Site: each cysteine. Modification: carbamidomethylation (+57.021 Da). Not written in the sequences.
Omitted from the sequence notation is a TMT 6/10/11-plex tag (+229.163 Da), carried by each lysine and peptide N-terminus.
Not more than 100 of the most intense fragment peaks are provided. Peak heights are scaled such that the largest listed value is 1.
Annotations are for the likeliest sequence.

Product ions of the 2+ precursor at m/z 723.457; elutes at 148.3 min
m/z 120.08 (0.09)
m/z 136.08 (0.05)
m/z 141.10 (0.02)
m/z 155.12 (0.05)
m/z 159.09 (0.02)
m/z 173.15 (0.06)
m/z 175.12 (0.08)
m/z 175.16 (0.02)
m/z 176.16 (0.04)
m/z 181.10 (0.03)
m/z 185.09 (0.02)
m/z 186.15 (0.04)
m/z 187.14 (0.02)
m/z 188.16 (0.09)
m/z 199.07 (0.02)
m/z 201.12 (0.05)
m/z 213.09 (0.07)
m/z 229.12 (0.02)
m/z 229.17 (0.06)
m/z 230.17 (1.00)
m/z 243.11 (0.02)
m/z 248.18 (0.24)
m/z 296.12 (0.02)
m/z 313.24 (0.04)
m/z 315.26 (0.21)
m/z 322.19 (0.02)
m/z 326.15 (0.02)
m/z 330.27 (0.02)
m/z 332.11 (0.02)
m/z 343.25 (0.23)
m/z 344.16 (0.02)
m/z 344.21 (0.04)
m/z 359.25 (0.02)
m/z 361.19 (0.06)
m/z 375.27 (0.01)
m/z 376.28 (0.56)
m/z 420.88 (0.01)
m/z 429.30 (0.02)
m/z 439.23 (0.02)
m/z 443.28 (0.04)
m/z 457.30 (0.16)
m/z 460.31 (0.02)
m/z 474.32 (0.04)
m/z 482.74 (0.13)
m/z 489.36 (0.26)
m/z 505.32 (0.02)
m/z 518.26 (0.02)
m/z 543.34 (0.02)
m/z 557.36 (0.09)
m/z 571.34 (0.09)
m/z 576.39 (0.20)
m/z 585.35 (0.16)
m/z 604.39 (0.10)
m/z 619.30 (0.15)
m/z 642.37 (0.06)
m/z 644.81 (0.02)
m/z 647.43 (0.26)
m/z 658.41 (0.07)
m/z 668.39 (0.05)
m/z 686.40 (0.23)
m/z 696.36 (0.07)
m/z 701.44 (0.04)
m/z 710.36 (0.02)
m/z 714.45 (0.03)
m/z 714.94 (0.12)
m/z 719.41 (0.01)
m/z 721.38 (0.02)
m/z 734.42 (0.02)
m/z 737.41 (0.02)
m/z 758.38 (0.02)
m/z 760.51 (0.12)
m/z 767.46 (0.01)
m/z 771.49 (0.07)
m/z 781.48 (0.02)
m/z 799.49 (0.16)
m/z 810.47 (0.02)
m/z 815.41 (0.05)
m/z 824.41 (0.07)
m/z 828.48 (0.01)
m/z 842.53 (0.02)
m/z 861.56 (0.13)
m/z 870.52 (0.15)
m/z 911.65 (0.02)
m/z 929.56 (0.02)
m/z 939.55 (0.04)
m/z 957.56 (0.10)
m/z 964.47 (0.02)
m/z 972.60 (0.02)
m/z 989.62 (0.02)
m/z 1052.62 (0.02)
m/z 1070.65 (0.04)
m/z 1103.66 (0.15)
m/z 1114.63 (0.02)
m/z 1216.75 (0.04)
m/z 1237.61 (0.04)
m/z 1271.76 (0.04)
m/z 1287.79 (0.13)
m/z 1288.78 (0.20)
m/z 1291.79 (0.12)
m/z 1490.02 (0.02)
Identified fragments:
int(SL)	201.12
cleaved tag	230.17
int(NQ)	243.11
a1	315.26
int(NQT-H2O)	326.15
b1	343.25
int(NQT)	344.16
y1-NH3	359.25
y1	376.28
a2	429.30
b2	457.30
y2	489.36
a3	557.36
y3	576.39
b3	585.35
y4	647.43
a4	658.41
b4-H2O	668.39
b4	686.40
parent-H2O++	714.45
parent-NH3++	714.94
y5	760.51
a5	771.49
b5-H2O	781.48
b5	799.49
a6	842.53
y6	861.56
b6	870.52
a7	929.56
b7-H2O	939.55
b7	957.56
y7-NH3	972.60
y7	989.62
b8-H2O	1052.62
b8	1070.65
y8	1103.66
Peptide call: LNQTIASLK 99%
Mods: only the fixed ones
Elemental formula: C59[13C]8H118N14[15N]2O18
Calculated mass: 1444.9019 Da
Matched intensity: 62%
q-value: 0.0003
Protein match: E3 ubiquitin-protein ligase TRIM4 (TRIM4, Q9C037)
Species: Homo sapiens
Observed mass: 1444.899 Da
Order taken from the database: none

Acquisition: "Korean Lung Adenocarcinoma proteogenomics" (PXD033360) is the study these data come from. Source organism: Homo sapiens. Sample conditions: material: lung tissue; clinical group: never-smoker lung adenocarcinoma without EGFR or ALK alteration; extract: tryptic peptides, high-pH reversed-phase fraction, global proteome; fraction: 22. The enzyme used for digestion was trypsin. The instrument in this experiment was Q Exactive; ions were fragmented by HCD.